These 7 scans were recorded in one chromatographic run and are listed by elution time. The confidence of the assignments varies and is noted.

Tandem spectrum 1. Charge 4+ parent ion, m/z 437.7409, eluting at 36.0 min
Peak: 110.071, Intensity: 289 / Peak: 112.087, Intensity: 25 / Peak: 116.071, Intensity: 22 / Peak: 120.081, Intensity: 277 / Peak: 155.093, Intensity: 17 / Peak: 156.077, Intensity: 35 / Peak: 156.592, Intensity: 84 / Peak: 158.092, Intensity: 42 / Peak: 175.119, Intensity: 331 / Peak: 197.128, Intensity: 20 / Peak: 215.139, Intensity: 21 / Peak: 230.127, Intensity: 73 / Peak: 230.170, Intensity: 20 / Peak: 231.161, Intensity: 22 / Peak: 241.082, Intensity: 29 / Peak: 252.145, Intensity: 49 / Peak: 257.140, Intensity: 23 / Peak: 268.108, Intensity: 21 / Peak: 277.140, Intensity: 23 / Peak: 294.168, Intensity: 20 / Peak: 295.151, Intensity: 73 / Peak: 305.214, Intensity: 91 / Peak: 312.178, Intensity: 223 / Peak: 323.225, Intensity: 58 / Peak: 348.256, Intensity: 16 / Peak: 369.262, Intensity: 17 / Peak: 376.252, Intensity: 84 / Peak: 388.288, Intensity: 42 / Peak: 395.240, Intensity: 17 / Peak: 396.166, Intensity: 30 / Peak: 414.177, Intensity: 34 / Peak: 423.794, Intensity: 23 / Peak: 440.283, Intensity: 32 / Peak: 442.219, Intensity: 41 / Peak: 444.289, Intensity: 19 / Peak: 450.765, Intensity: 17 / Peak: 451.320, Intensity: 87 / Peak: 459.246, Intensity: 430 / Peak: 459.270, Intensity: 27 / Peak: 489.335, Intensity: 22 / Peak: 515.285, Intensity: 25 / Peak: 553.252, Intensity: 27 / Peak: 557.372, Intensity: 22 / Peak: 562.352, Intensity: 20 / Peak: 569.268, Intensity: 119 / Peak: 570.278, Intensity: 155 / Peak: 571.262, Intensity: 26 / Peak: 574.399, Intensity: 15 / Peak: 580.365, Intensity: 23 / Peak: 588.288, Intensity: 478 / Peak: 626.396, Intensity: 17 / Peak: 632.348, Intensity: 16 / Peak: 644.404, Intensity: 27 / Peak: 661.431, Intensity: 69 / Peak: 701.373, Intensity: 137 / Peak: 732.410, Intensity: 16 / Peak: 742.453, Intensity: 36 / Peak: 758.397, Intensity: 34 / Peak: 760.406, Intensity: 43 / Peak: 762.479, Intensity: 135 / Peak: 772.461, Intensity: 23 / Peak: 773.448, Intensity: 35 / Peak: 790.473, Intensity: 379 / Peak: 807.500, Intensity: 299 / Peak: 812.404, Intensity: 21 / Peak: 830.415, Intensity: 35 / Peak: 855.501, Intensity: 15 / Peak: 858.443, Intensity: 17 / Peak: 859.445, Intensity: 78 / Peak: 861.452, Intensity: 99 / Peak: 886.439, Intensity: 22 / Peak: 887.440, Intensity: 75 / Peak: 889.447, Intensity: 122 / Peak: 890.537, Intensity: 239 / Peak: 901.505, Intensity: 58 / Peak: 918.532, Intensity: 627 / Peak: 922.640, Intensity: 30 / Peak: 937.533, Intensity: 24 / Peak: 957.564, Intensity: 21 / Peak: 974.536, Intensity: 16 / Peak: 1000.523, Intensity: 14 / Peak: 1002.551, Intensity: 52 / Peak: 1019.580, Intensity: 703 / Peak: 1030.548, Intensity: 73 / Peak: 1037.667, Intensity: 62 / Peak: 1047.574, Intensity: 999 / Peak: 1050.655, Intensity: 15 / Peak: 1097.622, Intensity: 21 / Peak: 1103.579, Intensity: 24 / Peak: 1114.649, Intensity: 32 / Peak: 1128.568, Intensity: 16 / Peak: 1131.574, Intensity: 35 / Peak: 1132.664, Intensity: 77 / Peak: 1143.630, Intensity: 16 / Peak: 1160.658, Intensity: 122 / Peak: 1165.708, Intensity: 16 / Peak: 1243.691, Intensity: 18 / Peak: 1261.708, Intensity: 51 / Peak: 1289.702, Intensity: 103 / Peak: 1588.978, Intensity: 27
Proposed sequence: unknown

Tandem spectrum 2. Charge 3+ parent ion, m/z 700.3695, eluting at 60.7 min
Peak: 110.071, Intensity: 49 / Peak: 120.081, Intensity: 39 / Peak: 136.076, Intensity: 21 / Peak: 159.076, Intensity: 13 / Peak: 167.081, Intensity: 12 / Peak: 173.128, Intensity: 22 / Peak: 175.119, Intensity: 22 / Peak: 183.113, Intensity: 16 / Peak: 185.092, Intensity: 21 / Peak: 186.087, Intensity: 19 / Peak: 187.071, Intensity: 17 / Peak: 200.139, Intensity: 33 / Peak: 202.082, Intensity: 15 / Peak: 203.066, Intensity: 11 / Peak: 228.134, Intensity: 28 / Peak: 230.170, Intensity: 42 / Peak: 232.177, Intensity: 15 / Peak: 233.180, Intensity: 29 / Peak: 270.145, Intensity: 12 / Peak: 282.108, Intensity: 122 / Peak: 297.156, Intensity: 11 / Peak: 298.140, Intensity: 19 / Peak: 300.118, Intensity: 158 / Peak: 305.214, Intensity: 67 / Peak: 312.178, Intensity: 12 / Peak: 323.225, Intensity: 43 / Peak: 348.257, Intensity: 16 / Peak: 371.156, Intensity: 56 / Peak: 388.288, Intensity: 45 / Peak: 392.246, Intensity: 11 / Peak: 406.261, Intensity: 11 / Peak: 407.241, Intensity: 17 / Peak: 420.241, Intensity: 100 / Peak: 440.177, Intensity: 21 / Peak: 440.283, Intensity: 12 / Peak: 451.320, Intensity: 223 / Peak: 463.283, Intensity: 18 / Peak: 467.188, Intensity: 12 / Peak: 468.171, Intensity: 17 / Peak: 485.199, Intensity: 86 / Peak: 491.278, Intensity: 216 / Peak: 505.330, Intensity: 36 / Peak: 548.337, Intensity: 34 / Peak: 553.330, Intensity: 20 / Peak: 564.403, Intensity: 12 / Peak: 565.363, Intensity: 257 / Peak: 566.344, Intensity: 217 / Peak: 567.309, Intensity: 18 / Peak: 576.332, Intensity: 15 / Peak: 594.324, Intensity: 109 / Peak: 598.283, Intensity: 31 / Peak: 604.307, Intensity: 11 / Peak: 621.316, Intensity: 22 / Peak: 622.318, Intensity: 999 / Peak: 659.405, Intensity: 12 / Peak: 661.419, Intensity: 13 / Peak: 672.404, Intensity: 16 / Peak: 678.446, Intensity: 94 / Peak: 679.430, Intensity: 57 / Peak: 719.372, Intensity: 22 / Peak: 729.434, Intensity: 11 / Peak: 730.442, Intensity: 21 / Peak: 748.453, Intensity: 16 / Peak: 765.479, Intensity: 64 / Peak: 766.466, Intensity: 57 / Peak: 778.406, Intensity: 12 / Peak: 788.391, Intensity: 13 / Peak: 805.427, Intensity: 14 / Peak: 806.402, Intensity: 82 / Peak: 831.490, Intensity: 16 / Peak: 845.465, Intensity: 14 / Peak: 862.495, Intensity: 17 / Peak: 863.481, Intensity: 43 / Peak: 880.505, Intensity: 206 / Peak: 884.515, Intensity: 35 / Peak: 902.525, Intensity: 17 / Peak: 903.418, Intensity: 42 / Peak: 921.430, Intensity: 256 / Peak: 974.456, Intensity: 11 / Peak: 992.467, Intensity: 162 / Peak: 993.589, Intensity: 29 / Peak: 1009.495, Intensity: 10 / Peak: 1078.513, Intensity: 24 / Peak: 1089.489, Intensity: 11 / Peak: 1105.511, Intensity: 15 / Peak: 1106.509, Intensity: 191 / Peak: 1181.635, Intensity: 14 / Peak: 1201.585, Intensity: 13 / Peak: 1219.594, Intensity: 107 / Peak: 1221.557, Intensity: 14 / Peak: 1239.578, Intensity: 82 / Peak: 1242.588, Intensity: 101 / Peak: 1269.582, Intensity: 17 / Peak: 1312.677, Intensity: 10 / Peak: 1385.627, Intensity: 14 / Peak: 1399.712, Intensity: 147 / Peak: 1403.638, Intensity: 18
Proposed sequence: unknown

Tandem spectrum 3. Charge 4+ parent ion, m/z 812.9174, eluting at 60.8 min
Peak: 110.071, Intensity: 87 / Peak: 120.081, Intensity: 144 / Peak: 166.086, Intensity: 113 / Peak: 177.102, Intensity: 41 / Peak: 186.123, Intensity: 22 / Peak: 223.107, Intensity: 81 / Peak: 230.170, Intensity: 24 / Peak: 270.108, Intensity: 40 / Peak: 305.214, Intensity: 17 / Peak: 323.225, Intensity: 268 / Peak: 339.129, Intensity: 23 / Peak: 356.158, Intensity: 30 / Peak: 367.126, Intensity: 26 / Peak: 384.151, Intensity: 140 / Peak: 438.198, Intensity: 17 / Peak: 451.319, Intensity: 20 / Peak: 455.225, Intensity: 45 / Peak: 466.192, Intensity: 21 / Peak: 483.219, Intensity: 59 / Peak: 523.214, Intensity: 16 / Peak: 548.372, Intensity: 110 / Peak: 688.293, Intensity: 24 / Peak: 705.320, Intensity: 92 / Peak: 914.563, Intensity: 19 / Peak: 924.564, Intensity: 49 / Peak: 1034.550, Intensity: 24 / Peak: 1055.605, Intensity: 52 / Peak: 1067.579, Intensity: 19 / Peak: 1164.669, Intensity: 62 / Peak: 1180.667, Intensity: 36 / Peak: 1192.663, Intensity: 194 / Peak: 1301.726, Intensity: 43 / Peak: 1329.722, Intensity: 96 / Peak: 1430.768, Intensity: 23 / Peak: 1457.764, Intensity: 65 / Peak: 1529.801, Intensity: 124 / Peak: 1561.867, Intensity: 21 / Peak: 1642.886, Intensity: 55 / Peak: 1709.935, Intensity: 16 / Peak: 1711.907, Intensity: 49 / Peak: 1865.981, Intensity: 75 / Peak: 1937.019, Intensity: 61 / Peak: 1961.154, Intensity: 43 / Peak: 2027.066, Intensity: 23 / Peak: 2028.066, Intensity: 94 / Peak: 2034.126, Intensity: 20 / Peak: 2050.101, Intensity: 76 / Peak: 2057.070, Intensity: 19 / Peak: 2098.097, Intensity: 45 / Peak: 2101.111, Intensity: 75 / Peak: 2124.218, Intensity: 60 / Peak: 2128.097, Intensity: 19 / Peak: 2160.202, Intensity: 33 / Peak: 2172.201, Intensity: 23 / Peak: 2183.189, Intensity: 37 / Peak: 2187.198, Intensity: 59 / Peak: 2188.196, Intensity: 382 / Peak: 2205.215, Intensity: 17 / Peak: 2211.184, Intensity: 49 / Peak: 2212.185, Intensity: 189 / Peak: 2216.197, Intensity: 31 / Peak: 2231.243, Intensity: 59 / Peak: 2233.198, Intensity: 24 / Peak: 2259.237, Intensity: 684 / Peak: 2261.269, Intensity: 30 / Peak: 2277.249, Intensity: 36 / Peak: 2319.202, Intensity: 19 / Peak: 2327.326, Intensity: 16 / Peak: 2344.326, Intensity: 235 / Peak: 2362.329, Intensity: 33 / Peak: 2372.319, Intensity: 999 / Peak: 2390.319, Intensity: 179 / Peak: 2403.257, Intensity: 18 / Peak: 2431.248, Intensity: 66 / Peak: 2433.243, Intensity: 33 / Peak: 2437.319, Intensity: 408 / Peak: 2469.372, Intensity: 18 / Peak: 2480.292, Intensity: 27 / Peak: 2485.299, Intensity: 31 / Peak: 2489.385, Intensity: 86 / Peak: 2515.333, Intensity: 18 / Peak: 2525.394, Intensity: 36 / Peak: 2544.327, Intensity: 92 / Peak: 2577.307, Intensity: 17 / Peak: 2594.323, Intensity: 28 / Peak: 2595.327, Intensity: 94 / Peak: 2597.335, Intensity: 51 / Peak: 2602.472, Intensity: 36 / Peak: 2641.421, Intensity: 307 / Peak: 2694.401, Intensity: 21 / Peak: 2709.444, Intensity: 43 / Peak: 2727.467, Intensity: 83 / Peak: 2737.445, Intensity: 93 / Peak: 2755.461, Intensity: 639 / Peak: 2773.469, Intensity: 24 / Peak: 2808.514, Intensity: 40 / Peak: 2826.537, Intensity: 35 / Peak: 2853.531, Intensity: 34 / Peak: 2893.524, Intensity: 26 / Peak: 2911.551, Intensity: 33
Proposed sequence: unknown

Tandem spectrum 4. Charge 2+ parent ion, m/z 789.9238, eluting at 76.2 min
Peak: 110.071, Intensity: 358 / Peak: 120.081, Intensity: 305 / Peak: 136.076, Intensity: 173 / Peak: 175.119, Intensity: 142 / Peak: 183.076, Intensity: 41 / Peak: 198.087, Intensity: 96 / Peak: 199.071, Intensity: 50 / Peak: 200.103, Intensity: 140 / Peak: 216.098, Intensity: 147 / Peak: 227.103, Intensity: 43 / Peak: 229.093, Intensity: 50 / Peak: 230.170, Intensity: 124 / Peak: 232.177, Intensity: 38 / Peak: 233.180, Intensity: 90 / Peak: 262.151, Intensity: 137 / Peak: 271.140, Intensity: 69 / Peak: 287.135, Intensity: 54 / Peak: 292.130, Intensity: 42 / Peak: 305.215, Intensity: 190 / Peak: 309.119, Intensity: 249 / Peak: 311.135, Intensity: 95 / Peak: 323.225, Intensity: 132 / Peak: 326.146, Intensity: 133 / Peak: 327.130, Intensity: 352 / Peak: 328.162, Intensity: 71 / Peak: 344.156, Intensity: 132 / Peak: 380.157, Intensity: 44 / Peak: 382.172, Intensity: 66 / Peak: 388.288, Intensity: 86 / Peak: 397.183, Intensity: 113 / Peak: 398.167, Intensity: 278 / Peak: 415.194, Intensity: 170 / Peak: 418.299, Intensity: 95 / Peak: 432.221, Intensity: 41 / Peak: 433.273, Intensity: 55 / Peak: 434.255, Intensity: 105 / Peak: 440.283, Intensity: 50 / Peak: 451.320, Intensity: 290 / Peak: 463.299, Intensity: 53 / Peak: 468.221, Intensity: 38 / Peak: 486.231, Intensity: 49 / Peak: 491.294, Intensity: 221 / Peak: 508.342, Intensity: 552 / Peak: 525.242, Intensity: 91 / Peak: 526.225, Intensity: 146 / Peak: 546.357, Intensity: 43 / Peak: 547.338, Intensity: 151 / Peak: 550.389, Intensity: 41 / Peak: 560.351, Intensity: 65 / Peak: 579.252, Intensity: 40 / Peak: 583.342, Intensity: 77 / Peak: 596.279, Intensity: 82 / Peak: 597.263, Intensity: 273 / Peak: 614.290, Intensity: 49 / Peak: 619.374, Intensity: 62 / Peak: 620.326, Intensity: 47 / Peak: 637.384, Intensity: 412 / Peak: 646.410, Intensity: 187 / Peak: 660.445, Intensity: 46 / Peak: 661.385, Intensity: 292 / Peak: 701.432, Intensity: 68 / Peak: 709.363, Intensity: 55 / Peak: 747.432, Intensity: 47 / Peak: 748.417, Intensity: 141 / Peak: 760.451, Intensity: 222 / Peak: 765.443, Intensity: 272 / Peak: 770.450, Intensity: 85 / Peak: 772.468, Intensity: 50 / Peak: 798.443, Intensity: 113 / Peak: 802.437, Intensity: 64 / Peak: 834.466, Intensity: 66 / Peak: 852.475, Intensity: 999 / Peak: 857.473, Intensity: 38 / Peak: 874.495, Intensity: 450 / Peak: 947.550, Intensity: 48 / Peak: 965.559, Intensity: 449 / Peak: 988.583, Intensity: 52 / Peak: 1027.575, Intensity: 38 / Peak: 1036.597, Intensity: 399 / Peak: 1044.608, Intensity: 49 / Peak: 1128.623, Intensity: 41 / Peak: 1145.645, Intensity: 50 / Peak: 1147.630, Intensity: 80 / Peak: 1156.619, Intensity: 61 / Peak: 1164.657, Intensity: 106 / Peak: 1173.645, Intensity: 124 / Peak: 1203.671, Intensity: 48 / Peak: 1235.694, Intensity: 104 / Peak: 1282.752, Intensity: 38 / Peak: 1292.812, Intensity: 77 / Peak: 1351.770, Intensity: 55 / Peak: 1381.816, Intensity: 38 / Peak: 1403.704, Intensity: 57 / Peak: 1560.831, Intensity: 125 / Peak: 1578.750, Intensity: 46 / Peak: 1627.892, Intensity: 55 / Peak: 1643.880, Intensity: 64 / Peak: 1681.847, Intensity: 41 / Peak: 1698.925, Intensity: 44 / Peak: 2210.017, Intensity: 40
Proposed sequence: unassigned

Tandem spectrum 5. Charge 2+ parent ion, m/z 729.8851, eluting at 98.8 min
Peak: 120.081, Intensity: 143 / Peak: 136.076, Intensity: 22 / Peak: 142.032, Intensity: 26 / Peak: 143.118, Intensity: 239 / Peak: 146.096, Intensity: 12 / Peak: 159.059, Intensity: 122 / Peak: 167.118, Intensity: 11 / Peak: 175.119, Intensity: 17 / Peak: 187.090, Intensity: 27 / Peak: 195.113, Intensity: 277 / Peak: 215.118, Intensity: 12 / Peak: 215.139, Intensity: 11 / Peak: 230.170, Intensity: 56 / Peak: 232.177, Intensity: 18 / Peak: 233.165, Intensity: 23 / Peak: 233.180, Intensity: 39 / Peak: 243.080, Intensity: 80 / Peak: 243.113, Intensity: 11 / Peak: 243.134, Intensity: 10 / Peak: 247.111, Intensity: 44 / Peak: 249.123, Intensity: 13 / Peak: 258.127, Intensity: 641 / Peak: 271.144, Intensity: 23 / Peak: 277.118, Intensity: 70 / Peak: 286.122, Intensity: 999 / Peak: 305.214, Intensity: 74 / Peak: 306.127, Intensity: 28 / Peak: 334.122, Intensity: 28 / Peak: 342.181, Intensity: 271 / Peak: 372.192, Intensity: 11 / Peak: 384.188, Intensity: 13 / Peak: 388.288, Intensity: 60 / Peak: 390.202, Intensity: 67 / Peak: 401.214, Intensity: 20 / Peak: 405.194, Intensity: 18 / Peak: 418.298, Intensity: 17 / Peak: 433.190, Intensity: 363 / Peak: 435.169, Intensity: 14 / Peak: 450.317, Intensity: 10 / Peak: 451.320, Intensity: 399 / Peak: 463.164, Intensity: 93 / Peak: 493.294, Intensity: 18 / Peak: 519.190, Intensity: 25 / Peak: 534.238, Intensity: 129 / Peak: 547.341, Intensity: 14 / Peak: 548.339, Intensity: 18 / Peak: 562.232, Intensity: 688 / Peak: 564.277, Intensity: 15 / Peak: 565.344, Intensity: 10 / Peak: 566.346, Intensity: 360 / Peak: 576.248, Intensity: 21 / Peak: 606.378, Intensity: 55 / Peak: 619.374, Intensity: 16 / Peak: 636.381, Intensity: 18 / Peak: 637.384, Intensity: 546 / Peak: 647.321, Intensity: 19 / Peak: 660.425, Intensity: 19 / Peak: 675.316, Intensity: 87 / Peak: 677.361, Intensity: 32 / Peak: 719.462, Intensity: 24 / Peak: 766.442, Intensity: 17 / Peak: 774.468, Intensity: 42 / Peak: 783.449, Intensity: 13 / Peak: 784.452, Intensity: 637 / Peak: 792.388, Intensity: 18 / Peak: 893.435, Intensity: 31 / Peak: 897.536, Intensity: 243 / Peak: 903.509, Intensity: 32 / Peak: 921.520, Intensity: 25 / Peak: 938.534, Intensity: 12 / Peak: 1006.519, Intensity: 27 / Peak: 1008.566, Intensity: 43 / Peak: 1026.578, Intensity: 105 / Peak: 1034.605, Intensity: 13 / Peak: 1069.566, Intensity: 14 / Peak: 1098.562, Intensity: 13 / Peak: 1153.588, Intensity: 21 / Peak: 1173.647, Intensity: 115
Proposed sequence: no confident match

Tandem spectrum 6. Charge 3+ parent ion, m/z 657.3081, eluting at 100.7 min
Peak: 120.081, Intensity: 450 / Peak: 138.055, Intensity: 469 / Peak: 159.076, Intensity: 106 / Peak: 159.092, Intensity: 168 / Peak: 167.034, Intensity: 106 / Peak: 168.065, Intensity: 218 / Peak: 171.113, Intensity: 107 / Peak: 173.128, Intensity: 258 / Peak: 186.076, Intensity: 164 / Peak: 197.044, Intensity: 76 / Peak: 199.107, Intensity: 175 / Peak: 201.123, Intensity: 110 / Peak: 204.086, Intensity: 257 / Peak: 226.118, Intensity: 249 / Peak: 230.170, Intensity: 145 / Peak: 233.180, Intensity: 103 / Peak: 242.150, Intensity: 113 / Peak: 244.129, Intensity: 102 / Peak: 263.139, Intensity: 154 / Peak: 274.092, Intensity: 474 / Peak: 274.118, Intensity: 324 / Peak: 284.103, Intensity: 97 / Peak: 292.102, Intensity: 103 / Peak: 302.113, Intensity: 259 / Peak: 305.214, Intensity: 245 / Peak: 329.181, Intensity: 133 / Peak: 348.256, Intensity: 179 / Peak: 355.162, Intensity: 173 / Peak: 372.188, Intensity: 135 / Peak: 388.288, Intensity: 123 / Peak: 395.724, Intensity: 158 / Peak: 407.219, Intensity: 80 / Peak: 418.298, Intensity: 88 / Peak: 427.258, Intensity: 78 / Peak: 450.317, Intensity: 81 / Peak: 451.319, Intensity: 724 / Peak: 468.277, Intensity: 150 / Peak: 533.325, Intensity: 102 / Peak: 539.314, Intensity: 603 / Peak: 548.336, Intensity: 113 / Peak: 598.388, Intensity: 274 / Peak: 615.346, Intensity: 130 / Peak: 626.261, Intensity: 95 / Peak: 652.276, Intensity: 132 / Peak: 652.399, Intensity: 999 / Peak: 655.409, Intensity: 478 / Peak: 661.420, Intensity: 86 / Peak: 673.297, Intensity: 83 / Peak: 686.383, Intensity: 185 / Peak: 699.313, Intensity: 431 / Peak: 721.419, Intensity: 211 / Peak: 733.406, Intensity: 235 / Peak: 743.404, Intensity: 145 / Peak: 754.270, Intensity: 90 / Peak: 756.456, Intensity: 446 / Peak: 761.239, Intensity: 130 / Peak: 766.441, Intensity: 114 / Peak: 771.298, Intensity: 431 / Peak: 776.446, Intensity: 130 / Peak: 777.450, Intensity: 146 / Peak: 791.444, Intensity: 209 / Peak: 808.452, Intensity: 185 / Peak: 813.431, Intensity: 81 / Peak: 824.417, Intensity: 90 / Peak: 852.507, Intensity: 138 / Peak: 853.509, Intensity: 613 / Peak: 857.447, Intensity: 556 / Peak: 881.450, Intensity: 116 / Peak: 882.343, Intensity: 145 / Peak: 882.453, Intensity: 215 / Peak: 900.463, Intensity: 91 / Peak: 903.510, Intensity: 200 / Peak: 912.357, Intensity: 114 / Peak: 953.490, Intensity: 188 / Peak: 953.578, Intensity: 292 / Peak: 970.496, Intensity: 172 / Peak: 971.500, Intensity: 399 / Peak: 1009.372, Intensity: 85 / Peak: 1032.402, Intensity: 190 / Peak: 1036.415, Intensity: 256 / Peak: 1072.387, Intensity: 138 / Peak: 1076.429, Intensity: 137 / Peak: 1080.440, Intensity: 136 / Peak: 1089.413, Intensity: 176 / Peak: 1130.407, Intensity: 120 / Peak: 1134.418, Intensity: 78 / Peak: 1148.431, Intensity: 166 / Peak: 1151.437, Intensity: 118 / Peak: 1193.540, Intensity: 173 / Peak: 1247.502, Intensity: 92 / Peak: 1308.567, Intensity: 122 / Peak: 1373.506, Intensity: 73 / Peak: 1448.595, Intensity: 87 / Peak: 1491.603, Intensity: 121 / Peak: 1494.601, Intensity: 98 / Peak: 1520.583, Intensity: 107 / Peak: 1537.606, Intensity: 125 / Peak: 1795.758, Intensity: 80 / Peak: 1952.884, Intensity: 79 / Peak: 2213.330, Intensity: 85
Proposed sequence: unknown

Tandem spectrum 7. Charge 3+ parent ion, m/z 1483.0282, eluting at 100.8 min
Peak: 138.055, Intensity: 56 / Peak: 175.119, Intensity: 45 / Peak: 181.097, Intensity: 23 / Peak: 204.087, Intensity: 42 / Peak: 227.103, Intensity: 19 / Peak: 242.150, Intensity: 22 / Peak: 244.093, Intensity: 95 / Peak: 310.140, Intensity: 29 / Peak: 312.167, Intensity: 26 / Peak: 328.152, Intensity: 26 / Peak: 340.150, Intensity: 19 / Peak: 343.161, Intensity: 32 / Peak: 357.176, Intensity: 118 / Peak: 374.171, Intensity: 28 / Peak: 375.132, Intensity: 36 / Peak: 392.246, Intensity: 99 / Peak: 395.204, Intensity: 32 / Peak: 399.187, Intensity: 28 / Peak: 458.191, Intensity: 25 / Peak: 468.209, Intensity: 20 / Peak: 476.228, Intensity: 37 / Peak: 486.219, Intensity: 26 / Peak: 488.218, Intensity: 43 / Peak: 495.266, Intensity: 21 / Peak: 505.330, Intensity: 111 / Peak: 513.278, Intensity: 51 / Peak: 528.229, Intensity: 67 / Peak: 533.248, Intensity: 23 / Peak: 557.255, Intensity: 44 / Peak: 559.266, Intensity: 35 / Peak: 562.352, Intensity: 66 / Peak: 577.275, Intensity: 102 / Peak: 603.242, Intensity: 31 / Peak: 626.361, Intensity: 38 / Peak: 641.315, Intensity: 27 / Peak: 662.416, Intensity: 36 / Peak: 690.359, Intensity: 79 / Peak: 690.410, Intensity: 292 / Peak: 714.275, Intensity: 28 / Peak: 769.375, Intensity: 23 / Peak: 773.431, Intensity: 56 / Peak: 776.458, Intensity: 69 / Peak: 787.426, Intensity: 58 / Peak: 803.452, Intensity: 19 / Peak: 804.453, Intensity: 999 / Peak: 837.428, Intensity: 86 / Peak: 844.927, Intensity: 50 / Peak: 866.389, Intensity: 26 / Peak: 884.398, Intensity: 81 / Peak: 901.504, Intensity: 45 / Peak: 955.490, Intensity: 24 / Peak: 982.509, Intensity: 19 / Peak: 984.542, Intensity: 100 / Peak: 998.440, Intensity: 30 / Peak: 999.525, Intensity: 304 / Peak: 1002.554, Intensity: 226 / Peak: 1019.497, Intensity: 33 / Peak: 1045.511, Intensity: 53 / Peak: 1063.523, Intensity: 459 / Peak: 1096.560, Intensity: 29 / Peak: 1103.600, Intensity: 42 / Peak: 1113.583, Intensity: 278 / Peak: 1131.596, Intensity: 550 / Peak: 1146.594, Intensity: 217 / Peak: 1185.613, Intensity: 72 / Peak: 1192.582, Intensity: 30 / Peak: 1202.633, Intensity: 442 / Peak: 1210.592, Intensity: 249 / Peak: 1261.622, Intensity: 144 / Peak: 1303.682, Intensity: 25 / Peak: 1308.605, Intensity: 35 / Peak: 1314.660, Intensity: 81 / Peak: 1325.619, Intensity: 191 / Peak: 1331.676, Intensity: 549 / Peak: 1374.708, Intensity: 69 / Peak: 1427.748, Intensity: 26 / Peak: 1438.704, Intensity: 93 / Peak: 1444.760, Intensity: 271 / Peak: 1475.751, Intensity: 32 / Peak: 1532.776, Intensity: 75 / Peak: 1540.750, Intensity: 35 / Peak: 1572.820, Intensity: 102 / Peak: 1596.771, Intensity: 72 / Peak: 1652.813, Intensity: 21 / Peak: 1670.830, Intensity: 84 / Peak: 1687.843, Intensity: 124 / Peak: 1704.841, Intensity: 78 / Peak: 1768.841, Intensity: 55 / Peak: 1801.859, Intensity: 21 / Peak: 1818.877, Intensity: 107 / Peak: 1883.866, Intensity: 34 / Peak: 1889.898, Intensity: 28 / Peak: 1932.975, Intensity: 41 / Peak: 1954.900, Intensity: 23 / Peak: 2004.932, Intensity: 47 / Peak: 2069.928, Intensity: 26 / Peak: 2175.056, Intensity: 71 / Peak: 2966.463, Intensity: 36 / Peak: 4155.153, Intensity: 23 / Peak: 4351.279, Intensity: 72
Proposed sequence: no confident match

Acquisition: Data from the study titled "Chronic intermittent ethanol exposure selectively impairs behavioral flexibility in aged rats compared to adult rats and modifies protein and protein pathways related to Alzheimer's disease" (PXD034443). The sample comes from Rattus norvegicus. Sample conditions: material: hippocampus; time: aged (70 weeks old at start); tmt mix: ethanol gavage and water gavage rats; fraction: 17. The peptides come from proteins digested with trypsin. Instrument | Q Exactive HF.